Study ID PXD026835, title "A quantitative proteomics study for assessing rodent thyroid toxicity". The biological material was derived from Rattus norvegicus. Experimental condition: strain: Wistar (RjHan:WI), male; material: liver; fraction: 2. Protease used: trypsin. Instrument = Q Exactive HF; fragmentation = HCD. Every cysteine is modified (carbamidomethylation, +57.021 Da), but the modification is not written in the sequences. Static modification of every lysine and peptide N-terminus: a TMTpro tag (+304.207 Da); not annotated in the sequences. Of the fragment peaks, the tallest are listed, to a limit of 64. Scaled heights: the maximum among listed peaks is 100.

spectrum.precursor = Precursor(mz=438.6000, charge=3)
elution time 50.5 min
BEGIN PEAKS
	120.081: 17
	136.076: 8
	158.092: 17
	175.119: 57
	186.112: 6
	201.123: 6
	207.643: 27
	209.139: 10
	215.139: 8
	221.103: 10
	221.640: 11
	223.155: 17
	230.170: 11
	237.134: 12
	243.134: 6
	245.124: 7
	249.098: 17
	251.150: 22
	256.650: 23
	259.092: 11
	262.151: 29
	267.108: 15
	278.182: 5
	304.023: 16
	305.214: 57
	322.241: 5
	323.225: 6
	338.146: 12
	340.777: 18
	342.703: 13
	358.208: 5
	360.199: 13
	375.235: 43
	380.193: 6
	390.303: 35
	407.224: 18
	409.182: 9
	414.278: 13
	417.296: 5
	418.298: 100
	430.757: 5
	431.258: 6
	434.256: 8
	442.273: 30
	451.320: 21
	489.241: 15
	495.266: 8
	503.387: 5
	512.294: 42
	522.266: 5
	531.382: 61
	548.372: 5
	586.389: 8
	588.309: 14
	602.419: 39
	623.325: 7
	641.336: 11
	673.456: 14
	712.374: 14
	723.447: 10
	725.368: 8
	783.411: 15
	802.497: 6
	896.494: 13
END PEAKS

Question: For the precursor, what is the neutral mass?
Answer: From (m/z − 1.00728) × 3 we get 1312.778 Da.

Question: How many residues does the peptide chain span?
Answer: It contains 9 residues.

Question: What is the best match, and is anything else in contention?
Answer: ILAAEHLSR
Chance of being right: 0.99

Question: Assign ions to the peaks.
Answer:
y(1)-NH3 158.092
y(1) 175.119
internal LS 201.123
internal HL-CO 223.155
y(2)-NH3 245.124
internal EH-H2O 249.098
internal HL 251.150
y(4)^2 256.650
y(2) 262.151
internal EH 267.108
intact tag 305.214
internal AEH 338.146
y(3)-NH3 358.208
y(3) 375.235
internal EHL 380.193
a(1) 390.303
internal AAEH 409.182
b(1) 418.298
y(4)-NH3 495.266
a(2) 503.387
y(4) 512.294
b(2) 531.382
b(3) 602.419
y(5)-H2O 623.325
y(5) 641.336
b(4) 673.456
y(6) 712.374
y(7) 783.411
b(5) 802.497
y(8) 896.494